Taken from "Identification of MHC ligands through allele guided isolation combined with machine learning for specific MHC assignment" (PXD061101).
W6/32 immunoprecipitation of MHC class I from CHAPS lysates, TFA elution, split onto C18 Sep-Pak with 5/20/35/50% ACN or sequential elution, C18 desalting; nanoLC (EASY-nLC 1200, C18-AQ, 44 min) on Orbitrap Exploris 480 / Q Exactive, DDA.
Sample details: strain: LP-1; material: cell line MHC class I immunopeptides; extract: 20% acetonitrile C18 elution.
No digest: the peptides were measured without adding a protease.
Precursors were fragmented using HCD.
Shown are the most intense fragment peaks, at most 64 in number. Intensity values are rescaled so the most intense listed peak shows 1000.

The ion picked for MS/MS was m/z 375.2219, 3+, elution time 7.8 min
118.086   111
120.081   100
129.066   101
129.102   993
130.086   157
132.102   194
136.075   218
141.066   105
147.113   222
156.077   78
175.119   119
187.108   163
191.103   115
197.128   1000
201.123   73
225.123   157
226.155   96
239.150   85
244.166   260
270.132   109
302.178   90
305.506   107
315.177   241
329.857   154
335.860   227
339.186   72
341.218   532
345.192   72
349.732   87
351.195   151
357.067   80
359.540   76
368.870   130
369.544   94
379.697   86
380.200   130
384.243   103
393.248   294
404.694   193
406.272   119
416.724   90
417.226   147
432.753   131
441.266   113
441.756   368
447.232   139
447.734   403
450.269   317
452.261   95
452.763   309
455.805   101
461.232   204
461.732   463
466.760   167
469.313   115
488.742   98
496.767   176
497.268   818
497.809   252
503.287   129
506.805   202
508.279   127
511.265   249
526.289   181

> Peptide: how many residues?
Length: 10 residues.

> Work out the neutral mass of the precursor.
1122.644 Da, obtained as 3 × (m/z − 1.00728).

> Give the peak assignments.
129.102 (y1-H2O), 130.086 (y1-NH3), 147.113 (y1), 197.128 (a2), 225.123 (b2), 226.155 (y2-H2O), 244.166 (y2), 341.218 (y3), 349.732 (y6++), 369.544 (p-NH3+++), 384.243 (y7-H2O++), 393.248 (y7++), 441.266 (y8-H2O++), 441.756 (y8-NH3++), 450.269 (y8++), 469.313 (y4), 497.809 (y9-H2O++)

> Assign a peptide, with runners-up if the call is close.
  (-17.03)-QLNSTKKPPK: 99%

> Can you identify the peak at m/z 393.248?
m/z 393.248 is identified as y7++, representing the last 7 residues (STKKPPK), charge 2+.

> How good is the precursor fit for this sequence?
The calculated value is m/z 375.2205, and the resulting error is +3.7 ppm.

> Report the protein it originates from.
Bromodomain-containing protein 2 (BRD2, P25440), residues 746 to 755.